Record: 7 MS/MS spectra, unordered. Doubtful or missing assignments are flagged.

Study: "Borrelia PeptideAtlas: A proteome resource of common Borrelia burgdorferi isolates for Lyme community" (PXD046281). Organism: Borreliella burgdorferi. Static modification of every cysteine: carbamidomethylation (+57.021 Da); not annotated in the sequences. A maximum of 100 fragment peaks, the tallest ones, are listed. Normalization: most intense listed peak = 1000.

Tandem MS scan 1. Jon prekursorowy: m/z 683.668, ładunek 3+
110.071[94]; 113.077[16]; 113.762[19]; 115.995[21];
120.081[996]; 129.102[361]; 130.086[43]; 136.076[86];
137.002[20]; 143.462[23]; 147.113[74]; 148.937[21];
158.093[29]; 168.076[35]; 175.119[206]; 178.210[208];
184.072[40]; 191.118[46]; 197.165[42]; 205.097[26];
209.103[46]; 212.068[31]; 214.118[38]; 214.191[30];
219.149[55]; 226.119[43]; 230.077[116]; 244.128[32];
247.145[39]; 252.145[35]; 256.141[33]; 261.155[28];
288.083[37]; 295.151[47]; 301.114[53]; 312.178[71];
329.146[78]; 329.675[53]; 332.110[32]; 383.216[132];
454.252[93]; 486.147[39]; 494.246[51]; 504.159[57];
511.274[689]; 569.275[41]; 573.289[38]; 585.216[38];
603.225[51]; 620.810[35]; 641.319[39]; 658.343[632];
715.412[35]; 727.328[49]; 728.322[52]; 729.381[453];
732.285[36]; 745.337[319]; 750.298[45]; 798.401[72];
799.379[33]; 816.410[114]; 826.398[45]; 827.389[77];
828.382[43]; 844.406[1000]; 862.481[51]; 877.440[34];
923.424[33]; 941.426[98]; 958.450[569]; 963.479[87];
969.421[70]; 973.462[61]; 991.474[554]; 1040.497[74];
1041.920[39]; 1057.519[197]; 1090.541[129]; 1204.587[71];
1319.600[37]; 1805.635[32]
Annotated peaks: 175.119 y1, 312.178 y2, 383.216 y3, 454.252 y4, 511.274 y5, 256.141 y5^2, 658.343 y6, 329.675 y6^2, 729.381 y7, 958.450 y9, 1057.519 y10, 573.289 b5, 745.337 b7, 844.406 b8, 991.474 b9, 1090.541 b10, 1204.587 b11, 158.093 y1-NH3, 295.151 y2-NH3, 494.246 y5-NH3, 641.319 y6-NH3, 941.426 y9-NH3, 1040.497 y10-NH3, 727.328 b7-H2O, 826.398 b8-H2O, 973.462 b9-H2O, 214.191 a2, 816.410 a8, 963.479 a9, 205.097 int. FG, 209.103 int. AH, 214.118 int. VN, 219.149 int. VF-CO, 230.077 int. ND, 247.145 int. VF, 288.083 int. N[Deamidated]GD, 301.114 int. NDA, 329.146 int. VND, 332.110 int. SEN[Deamidated], 110.071 immonium H, 120.081 immonium F, 728.322 b7-H2O+i, 827.389 b8-H2O+i, 828.382 b8-H2O+2i
ID: KLSEN[Deamidated]GDVFVNDAFGAAHR via the M+1 peak (0.99)
Order not shown by the fragments: K1-N5, G6-D7

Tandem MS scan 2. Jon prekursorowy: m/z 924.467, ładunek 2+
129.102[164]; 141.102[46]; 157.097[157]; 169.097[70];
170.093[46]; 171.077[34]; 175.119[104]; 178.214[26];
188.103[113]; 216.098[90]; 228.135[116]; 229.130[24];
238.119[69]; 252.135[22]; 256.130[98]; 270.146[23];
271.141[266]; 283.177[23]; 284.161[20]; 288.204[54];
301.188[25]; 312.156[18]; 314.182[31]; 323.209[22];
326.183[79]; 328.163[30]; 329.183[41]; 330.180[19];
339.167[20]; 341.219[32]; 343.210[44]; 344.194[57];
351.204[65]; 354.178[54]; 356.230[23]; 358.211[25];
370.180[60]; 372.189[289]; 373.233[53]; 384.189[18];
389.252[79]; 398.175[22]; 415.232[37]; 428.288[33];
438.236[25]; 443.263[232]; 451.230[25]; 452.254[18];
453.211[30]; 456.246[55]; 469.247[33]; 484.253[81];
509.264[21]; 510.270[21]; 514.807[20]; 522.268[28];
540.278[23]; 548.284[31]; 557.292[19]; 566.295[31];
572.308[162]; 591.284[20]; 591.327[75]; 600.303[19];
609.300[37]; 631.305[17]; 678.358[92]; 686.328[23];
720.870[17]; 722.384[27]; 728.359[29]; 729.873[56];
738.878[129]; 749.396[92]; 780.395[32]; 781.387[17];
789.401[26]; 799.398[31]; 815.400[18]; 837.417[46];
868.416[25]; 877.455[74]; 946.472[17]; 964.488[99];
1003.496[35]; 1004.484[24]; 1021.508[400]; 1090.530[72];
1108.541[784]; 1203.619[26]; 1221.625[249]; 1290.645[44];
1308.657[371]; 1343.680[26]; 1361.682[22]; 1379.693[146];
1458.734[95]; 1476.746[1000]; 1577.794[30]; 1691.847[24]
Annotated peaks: 175.119 y1, 288.204 y2, 389.252 y3, 591.327 y4, 678.358 y5, 749.396 y6, 877.455 y7, 964.488 y8, 1021.508 y9, 1108.541 y10, 1221.625 y11, 1308.657 y12, 1379.693 y13, 1476.746 y14, 738.878 y14^2, 1577.794 y15, 789.401 y15^2, 946.472 y8-H2O, 1003.496 y9-H2O, 1004.484 y9-NH3, 1090.530 y10-H2O, 1203.619 y11-H2O, 1290.645 y12-H2O, 1361.682 y13-H2O, 1458.734 y14-H2O, 729.873 y14-H2O^2, 780.395 y15-H2O^2, 141.102 int. PA-CO, 169.097 int. PA, 188.103 int. SQ-CO, 216.098 int. SQ, 238.119 int. PAS-H2O, 252.135 int. TPA-H2O, 256.130 int. PAS, 270.146 int. TPA, 456.246 int. PASLS
ID: [Acetyl]-IN[Deamidated]TPASLSGSQASW[Oxidation]TLR (0.90)
Order not shown by the fragments: I1-N2

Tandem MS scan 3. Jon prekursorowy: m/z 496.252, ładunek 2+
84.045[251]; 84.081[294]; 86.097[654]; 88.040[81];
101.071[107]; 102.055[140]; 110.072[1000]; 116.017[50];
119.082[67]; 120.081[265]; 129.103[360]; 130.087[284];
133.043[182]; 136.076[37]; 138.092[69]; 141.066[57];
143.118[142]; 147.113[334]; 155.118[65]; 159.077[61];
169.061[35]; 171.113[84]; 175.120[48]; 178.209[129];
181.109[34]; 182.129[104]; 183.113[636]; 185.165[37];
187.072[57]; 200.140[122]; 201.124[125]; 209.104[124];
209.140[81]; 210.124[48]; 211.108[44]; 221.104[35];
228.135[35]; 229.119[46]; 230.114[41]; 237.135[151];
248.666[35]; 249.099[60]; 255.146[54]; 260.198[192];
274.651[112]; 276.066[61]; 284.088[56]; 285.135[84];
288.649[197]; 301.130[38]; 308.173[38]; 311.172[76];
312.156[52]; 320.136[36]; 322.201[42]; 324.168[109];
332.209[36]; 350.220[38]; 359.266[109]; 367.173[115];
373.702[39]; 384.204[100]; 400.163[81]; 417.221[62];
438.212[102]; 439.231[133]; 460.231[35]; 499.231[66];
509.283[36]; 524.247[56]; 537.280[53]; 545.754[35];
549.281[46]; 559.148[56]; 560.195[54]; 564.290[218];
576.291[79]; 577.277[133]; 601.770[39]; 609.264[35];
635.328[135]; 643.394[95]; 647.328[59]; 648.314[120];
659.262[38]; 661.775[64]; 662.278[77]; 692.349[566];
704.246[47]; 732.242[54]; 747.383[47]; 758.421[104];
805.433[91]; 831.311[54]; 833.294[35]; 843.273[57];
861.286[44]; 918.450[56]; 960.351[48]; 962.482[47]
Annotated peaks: 175.120 y1, 417.221 y3, 564.290 y4, 635.328 y5, 692.349 y6, 805.433 y7, 187.072 b2, 169.061 b2-H2O, 159.077 a2, 84.045 immonium Q-NH3, 86.097 immonium L/I, 101.071 immonium Q, 120.081 immonium F
ID: AN[Deamidated]LGAFQNR (0.99)
Order not shown by the fragments: A1-N2, Q7-N8

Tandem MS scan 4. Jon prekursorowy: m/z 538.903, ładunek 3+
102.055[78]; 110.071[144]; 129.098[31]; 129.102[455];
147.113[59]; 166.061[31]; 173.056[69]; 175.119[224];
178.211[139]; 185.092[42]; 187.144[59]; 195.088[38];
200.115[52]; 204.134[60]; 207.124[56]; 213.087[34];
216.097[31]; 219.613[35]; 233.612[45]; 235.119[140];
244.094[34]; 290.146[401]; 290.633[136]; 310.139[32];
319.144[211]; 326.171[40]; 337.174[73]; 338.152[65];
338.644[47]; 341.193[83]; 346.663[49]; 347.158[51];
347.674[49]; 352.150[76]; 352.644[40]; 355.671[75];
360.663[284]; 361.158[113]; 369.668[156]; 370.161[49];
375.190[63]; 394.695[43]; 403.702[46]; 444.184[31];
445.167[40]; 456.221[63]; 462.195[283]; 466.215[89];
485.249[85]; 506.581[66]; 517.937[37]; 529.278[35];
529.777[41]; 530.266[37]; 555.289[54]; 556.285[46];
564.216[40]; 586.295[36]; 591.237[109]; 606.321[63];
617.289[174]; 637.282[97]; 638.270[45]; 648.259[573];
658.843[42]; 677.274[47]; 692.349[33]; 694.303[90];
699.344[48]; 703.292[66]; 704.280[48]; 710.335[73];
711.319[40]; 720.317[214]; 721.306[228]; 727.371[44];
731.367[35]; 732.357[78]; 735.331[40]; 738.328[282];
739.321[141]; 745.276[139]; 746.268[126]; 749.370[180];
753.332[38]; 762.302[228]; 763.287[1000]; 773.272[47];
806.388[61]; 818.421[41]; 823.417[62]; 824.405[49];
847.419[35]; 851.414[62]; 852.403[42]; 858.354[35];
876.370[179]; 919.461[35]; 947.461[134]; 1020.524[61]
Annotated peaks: 175.119 y1, 290.146 y2, 462.195 y4, 591.237 y5, 648.259 y6, 762.302 y7, 290.633 b4^2, 637.282 b5, 319.144 b5^2, 738.328 b6, 369.668 b6^2, 851.414 b7, 444.184 y4-H2O, 445.167 y4-NH3, 745.276 y7-NH3, 858.354 y8-NH3, 310.139 b5-H2O^2, 720.317 b6-H2O, 721.306 b6-NH3, 360.663 b6-H2O^2, 361.158 b6-NH3^2, 947.461 b8-H2O, 710.335 a6, 823.417 a7, 173.056 int. N[Deamidated]G, 244.094 int. GEG, 102.055 immonium E, 110.071 immonium H, 739.321 b6+i, 746.268 y7-NH3+i
ID: [Acetyl]-RHEN[Deamidated]GTINGEGDDR via the M+2 peak (0.50); else [Acetyl]-RHEN[Deamidated]GTIN[Deamidated]GEGDDR via the M+1 peak (0.40)

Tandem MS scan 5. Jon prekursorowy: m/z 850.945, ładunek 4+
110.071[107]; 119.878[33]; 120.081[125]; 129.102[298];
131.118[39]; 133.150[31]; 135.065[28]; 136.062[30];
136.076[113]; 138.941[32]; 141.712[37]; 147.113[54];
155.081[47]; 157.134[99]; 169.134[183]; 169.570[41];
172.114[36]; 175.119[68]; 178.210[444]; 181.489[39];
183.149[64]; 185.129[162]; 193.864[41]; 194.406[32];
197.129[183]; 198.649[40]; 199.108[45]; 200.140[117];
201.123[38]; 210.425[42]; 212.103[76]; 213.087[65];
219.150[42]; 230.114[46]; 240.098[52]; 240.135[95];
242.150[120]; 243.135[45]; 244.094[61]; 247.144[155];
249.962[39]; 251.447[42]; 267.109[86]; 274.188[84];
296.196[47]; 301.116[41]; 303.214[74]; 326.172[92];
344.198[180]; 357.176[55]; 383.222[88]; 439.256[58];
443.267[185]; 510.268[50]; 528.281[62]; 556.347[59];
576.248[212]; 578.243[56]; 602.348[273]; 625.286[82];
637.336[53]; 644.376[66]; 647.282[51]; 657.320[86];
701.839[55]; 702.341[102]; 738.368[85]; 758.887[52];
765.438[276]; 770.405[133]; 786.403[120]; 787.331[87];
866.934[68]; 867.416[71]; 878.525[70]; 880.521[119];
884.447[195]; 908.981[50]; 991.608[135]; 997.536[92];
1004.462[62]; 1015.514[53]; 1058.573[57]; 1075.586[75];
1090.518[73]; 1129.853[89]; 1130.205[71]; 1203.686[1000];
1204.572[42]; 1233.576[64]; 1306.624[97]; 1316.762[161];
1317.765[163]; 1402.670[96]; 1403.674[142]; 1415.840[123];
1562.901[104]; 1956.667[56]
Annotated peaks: 147.113 y1, 303.214 y2, 765.438 y6, 383.222 y6^2, 878.525 y7, 991.608 y8, 1203.686 y10, 602.348 y10^2, 1316.762 y11, 1415.840 y12, 1562.901 y13, 301.116 b3, 528.281 b5, 657.320 b6, 770.405 b7, 884.447 b8, 997.536 b9, 129.102 y1-H2O, 510.268 b5-H2O, 867.416 b8-NH3, 1090.518 b20-NH3^2, 326.172 int. IPD, 344.198 int. PVF, 357.176 int. EIN, 439.256 int. IPDI, 443.267 int. PVFV, 556.347 int. PVFVI, 110.071 immonium H, 120.081 immonium F, 1317.765 y11+i
ID: NGEKVEINIGDNENDPVFVIPDILPHLDRK via the M+1 peak (0.85)
Order not shown by the fragments: N1-E3, K4-V5, G10-V17, P21-D22, P25-D28

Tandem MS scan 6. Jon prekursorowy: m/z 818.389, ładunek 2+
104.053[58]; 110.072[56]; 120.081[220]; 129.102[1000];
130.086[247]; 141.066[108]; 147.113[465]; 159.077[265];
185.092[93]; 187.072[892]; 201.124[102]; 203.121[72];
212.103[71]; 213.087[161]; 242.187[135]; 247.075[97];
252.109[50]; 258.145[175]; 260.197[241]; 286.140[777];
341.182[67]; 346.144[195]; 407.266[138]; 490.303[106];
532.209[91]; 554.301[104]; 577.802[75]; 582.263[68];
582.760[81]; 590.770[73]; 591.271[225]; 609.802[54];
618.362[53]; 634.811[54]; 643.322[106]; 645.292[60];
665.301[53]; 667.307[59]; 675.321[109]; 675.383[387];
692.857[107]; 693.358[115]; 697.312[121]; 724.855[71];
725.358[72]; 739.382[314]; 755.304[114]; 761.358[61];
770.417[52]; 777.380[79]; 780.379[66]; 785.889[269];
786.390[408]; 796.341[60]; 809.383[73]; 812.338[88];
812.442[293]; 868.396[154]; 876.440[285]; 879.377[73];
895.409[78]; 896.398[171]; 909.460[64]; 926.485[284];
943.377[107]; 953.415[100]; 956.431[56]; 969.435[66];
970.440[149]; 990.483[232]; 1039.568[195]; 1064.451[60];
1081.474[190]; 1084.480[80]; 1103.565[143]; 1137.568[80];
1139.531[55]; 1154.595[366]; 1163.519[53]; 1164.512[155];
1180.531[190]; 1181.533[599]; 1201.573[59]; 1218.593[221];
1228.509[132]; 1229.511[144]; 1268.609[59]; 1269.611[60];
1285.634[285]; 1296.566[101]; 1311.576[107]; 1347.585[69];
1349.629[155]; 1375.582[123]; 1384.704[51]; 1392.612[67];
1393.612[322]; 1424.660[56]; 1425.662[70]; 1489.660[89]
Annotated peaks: 147.113 y1, 260.197 y2, 407.266 y3, 554.301 y4, 739.382 y6, 876.440 y7, 990.483 y8, 1103.565 y9, 1218.593 y10, 609.802 y10^2, 1349.629 y11, 675.321 y11^2, 724.855 y12^2, 187.072 b2, 286.140 b3, 532.209 b5, 645.292 b6, 896.398 b8, 953.415 b9, 1081.474 b10, 1228.509 b11, 1375.582 b12, 129.102 y1-H2O, 130.086 y1-NH3, 242.187 y2-H2O, 490.303 y4-CH4SO, 618.362 y5-CH4SO, 675.383 y6-CH4SO, 812.442 y7-CH4SO, 926.485 y8-CH4SO, 1039.568 y9-CH4SO, 1154.595 y10-CH4SO, 1201.573 y10-NH3, 577.802 y10-CH4SO^2, 1285.634 y11-CH4SO, 643.322 y11-CH4SO^2, 1384.704 y12-CH4SO, 692.857 y12-CH4SO^2, 780.379 y13-H2O^2, 1064.451 b10-NH3, 1164.512 b11-CH4SO, 1311.576 b12-CH4SO, 1424.660 b13-CH4SO, 159.077 a2, 258.145 a3, 868.396 a8, 1347.585 a12, 785.889 precursor-CH4SO^2, 247.075 int. MD, 252.109 int. NH, 346.144 int. VMD, 104.053 immonium M, 110.072 immonium H, 120.081 immonium F, 693.358 y12-CH4SO^2+i, 725.358 y12^2+i, 786.390 precursor-CH4SO^2+i, 1229.511 b11+i, 1425.662 b13-CH4SO+i
ID: GEVMDLNHGQM[Oxidation]FLK via the M+1 peak (0.99)
Order not shown by the fragments: G1-E2

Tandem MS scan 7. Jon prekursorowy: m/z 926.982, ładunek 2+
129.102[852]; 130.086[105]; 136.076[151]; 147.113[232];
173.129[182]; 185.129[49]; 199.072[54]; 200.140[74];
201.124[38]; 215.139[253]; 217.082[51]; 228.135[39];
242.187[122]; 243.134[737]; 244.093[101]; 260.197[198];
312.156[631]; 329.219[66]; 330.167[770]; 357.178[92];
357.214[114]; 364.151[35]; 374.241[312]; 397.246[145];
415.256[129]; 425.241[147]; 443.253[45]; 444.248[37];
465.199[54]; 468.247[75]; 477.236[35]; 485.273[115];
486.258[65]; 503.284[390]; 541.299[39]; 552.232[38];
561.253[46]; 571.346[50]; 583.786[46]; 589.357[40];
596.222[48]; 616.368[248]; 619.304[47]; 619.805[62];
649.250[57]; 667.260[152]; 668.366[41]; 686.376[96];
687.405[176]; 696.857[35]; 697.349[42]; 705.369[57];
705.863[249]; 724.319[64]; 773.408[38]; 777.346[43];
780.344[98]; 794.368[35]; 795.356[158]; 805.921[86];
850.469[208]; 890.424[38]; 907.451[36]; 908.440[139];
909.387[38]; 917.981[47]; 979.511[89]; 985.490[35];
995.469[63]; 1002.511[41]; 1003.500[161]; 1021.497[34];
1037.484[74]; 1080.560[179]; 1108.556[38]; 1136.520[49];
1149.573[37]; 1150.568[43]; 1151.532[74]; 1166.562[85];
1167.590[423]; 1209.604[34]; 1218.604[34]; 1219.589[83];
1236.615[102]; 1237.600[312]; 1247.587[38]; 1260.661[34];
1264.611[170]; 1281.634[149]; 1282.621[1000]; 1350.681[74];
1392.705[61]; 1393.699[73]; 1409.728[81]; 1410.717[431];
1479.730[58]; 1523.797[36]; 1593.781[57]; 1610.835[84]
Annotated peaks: 147.113 y1, 260.197 y2, 374.241 y3, 503.284 y4, 616.368 y5, 687.405 y6, 850.469 y7, 979.511 y8, 1080.560 y9, 1167.590 y10, 1282.621 y11, 1410.717 y12, 705.863 y12^2, 1523.797 y13, 1610.835 y14, 805.921 y14^2, 243.134 b2, 330.167 b3, 443.253 b4, 571.346 b5, 686.376 b6, 773.408 b7, 1003.500 b9, 1166.562 b10, 583.786 b10^2, 1237.600 b11, 619.304 b11^2, 1350.681 b12, 1479.730 b13, 1593.781 b14, 129.102 y1-H2O, 130.086 y1-NH3, 242.187 y2-H2O, 357.214 y3-NH3, 485.273 y4-H2O, 486.258 y4-NH3, 1150.568 y10-NH3, 1264.611 y11-H2O, 1392.705 y12-H2O, 1393.699 y12-NH3, 696.857 y12-H2O^2, 697.349 y12-NH3^2, 312.156 b3-H2O, 425.241 b4-H2O, 668.366 b6-H2O, 985.490 b9-H2O, 1219.589 b11-H2O, 215.139 a2, 415.256 a4, 1209.604 a11, 917.981 precursor-H2O^2, 173.129 int. SI-CO, 185.129 int. AI, 199.072 int. ES-H2O, 200.140 int. NL-CO, 201.124 int. SI, 217.082 int. ES, 228.135 int. NL, 244.093 int. EN, 329.219 int. SIK, 357.178 int. IEN, 364.151 int. EYA, 444.248 int. SIKN[Deamidated], 465.199 int. TEYA, 477.236 int. EYAI, 136.076 immonium Y, 619.805 b11^2+i
ID: LESIKN[Deamidated]STEYAIENLK (0.99)
Order not shown by the fragments: L1-E2